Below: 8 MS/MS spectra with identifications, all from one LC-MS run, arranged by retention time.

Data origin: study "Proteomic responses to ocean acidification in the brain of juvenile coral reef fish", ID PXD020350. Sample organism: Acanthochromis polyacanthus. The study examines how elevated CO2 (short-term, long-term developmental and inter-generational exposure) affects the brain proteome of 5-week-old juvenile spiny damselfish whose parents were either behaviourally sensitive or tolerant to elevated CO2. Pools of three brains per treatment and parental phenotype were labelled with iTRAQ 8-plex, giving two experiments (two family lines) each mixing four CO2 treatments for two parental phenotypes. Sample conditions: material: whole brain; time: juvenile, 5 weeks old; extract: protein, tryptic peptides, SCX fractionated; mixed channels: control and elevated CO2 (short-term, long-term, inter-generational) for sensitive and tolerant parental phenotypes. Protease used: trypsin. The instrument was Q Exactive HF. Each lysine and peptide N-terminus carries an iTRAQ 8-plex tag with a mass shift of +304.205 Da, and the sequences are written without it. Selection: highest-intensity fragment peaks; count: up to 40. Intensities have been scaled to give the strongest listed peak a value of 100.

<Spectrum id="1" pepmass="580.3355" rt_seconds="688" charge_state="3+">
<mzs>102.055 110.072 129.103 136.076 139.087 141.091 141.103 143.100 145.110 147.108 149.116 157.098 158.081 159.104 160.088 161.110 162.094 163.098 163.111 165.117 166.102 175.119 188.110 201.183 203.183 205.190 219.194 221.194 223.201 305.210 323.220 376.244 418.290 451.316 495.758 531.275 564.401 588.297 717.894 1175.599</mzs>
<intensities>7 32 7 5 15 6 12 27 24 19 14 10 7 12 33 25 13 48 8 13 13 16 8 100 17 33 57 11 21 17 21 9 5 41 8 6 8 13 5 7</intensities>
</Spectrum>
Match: AREEAEANLK
Est. probability: 0.90
Calculated monoisotopic mass: 1737.9835 Da
Precursor error: +0.7 ppm
Order taken from the database: R2-E6
Peak labels:
  451.316 y1+
  564.401 y2+
  376.244 b1+
  495.758 b6++
  531.275 b7++
  1175.599 b8+
  588.297 b8++
  102.055 E immonium
  305.210 whole tag

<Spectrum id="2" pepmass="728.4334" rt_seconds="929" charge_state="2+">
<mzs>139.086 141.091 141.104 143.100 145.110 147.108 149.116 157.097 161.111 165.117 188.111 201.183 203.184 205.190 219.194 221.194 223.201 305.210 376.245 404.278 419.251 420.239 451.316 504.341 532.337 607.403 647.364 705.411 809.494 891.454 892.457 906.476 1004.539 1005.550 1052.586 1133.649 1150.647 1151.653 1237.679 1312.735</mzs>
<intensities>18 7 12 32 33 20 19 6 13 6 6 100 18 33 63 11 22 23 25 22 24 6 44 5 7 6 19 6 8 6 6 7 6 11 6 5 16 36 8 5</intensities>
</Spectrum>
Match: NLDTTGVK
Est. probability: 0.99
Calculated monoisotopic mass: 1454.8554 Da
Precursor error: -2.2 ppm
Order taken from the database: none
Peak labels:
  451.316 y1+
  607.403 y3+
  809.494 y5+
  419.251 b1+
  532.337 b2+
  647.364 b3+
  906.476 b6+
  1005.550 b7+
  504.341 a2+
  305.210 whole tag

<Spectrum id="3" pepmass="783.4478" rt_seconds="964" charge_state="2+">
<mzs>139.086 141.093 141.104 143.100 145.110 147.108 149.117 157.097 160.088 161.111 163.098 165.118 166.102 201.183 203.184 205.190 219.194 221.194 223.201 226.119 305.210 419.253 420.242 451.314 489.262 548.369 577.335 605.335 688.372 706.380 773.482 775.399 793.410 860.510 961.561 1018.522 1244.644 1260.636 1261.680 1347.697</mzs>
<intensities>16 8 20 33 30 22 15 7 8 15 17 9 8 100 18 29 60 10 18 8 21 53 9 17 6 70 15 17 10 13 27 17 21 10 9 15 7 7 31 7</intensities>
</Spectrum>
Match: NWTSPQPK
Est. probability: 0.99
Calculated monoisotopic mass: 1564.8823 Da
Precursor error: -0.8 ppm
Order taken from the database: P5-Q6
Peak labels:
  451.314 y1+
  548.369 y2+
  773.482 y4+
  860.510 y5+
  961.561 y6+
  419.253 b1+
  605.335 b2+
  706.380 b3+
  793.410 b4+
  1018.522 b6+
  688.372 b3-H2O+
  775.399 b4-H2O+
  577.335 a2+
  305.210 whole tag

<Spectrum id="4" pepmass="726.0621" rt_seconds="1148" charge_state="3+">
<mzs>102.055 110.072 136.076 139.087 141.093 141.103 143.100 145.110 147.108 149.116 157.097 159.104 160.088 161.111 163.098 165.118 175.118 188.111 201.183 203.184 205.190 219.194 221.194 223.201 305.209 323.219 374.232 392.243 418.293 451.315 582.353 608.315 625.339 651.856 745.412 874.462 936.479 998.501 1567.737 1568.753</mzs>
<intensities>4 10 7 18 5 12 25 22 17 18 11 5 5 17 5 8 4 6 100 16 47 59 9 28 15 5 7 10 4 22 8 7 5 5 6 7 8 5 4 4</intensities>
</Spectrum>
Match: SSEKFDEYMK
Est. probability: 0.90
Calculated monoisotopic mass: 2175.1650 Da
Precursor error: -0.2 ppm
Order taken from the database: S2-E3, K4-D6
Peak labels:
  451.315 y1+
  582.353 y2+
  745.412 y3+
  874.462 y4+
  392.243 b1+
  608.315 b3+
  651.856 b6++
  102.055 E immonium
  136.076 Y immonium
  305.209 whole tag

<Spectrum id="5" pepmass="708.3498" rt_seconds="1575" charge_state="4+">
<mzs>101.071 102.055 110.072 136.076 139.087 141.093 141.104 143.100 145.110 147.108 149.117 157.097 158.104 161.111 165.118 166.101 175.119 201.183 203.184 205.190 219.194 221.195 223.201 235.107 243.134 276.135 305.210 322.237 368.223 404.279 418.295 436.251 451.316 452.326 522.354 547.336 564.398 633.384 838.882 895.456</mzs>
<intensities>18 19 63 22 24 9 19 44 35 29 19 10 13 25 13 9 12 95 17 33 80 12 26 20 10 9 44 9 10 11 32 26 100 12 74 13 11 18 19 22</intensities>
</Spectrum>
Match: IEWM(ox)ESHQDAELEDFQAK
Est. probability: 0.90
Calculated monoisotopic mass: 2829.3741 Da
Precursor error: -1.4 ppm
Order taken from the database: W3-E11, L12-Q16
Peak labels:
  451.316 y1+
  522.354 y2+
  418.295 b1+
  547.336 b2+
  838.882 b11++
  633.384 y3-NH3+
  101.071 Q immonium
  102.055 E immonium
  110.072 H immonium
  305.210 whole tag

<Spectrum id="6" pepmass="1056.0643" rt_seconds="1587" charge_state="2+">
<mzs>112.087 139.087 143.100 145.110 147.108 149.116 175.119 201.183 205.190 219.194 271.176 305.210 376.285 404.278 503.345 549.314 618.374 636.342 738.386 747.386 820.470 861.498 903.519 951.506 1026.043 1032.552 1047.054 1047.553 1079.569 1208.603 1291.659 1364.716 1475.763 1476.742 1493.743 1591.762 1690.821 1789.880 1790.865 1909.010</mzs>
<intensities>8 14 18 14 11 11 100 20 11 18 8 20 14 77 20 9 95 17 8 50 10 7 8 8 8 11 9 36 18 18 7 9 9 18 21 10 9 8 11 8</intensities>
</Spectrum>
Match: VVDEREQMAISGGFIR
Est. probability: 0.99
Calculated monoisotopic mass: 2110.1148 Da
Precursor error: -0.3 ppm
Order taken from the database: A9-I10, G12-I15
Peak labels:
  175.119 y1+
  549.314 y5+
  636.342 y6+
  820.470 y8+
  951.506 y9+
  1079.569 y10+
  1208.603 y11+
  1364.716 y12+
  1493.743 y13+
  747.386 y13++
  404.278 b1+
  503.345 b2+
  618.374 b3+
  903.519 b5+
  1032.552 b6+
  1291.659 b8+
  1475.763 b10+
  738.386 b10++
  271.176 y2-NH3+
  1476.742 y13-NH3+
  1591.762 y14-NH3+
  1690.821 y15-NH3+
  376.285 a1+
  1047.054 precursor-H2O++
  1047.553 precursor-NH3++
  112.087 R-NH3 immonium
  305.210 whole tag

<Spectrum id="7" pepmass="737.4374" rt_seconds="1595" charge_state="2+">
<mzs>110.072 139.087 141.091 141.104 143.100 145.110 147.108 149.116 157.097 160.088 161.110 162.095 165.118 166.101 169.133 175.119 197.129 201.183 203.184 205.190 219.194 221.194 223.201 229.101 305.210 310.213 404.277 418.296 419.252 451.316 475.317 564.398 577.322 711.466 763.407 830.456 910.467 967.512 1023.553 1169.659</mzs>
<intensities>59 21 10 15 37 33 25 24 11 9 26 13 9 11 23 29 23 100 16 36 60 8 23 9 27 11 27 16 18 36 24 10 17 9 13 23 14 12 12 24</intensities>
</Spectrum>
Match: NSAWFLK
Est. probability: 0.90
Calculated monoisotopic mass: 1472.8601 Da
Precursor error: +0.1 ppm
Order taken from the database: S2-A3
Peak labels:
  451.316 y1+
  564.398 y2+
  711.466 y3+
  419.252 b1+
  577.322 b3+
  763.407 b4+
  910.467 b5+
  1023.553 b6+
  305.210 whole tag

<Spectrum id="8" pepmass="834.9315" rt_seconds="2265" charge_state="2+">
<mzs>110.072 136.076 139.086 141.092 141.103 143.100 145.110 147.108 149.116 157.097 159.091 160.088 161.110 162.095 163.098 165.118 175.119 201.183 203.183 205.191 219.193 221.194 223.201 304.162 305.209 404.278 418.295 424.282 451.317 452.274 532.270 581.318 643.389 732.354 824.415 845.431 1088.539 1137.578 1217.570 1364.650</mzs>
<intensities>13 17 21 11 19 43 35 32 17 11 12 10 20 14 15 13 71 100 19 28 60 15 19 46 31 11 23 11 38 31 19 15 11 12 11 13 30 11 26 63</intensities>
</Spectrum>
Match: FEGWLAEVEER
Est. probability: 0.99
Calculated monoisotopic mass: 1667.8462 Da
Precursor error: +1.4 ppm
Order taken from the database: G3-W4, A6-E7, V8-E9
Peak labels:
  175.119 y1+
  304.162 y2+
  532.270 y4+
  732.354 y6+
  845.431 y7+
  1088.539 y9+
  1217.570 y10+
  452.274 b1+
  581.318 b2+
  824.415 b4+
  1137.578 b7+
  424.282 a1+
  159.091 W immonium
  305.209 whole tag